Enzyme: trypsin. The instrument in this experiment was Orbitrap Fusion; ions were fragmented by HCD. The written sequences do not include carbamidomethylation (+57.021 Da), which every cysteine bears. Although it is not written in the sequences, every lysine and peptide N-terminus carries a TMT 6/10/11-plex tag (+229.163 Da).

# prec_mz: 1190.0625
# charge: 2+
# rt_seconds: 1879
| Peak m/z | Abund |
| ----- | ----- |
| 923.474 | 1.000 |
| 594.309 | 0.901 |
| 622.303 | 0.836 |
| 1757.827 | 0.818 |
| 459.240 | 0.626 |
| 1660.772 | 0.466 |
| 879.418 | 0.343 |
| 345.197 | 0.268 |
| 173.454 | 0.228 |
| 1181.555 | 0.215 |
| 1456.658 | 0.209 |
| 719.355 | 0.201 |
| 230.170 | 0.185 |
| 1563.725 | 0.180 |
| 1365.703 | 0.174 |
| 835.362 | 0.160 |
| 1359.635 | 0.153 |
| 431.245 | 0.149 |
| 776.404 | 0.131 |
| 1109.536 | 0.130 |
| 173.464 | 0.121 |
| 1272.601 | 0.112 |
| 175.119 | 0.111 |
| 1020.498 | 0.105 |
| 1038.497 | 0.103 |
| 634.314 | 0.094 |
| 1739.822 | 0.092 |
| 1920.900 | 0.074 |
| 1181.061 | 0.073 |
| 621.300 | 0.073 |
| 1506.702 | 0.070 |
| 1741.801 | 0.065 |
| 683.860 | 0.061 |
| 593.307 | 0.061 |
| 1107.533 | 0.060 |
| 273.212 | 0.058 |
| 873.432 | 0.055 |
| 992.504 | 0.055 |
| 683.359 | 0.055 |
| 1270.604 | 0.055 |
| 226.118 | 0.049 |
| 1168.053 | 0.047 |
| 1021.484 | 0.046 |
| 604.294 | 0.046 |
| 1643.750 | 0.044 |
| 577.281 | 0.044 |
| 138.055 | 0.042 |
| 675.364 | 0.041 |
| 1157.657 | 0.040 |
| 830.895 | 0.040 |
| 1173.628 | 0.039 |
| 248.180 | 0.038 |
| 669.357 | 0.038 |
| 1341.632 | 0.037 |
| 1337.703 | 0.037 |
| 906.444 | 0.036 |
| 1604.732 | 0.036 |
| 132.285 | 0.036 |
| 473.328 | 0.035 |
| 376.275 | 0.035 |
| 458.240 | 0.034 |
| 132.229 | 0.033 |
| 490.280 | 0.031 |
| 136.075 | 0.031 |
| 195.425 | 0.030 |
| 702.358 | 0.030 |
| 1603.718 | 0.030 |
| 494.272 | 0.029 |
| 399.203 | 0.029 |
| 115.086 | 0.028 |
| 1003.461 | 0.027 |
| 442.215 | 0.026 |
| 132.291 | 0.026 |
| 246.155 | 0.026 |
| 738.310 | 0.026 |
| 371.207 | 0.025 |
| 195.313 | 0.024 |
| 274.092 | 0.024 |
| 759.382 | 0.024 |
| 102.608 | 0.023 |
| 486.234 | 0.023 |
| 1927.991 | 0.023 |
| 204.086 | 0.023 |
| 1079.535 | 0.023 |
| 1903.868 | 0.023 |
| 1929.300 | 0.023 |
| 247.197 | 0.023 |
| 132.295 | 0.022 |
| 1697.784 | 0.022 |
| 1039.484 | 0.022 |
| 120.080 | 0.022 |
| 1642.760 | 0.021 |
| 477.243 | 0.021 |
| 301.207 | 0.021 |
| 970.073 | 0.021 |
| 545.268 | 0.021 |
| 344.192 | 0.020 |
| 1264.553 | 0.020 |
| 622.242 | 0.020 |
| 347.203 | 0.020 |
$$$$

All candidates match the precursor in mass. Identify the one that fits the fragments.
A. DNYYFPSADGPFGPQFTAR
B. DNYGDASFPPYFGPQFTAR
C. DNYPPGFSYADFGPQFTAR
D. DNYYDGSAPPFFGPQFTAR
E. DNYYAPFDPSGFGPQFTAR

Answer: C

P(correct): 0.99
Peak labels:
| m/z | ion |
|---|---|
| 175.12 | y1+ +R |
| 246.16 | y2+ +A |
| 347.20 | y3+ +T |
| 494.27 | y4+ +F |
| 776.40 | y7+ +GPQ |
| 923.47 | y8+ +F |
| 1038.50 | y9+ +D |
| 1109.54 | y10+ +A |
| 1272.60 | y11+ +Y |
| 1359.64 | y12+ +S |
| 1506.70 | y13+ +F |
| 1563.73 | y14+ +G |
| 830.90 | y15++ +P |
| 879.42 | y16++ +P |
| 1920.90 | y17+ +Y |
| 345.20 | b1+ +D |
| 459.24 | b2+ +N |
| 622.30 | b3+ +Y |
| 719.36 | b4+ +P |
| 873.43 | b6+ +PG |
| 1020.50 | b7+ +F |
| 1107.53 | b8+ +S |
| 1270.60 | b9+ +Y |
| 1341.63 | b10+ +A |
| 1456.66 | b11+ +D |
| 1603.72 | b12+ +F |
| 477.24 | y4-NH3+ |
| 702.36 | y6-NH3+ |
| 759.38 | y7-NH3+ |
| 906.44 | y8-NH3+ |
| 1903.87 | y17-NH3+ |
| 442.22 | b2-NH3+ |
| 604.29 | b3-H2O+ |
| 431.25 | a2+ |
| 594.31 | a3+ |
| 992.50 | a7+ |
| 1079.54 | a8+ |
| 1181.06 | prec-H2O++ |
| 1181.56 | prec-NH3++ |
| 226.12 | int(PQ) |
| 399.20 | int(PPGF) |
| 486.23 | int(PPGFS) |
| 545.27 | int(PQFTA) |
| 120.08 | imm(F) |
| 136.08 | imm(Y) |
| 230.17 | whole tag |
| 1604.73 | b12+ isotope |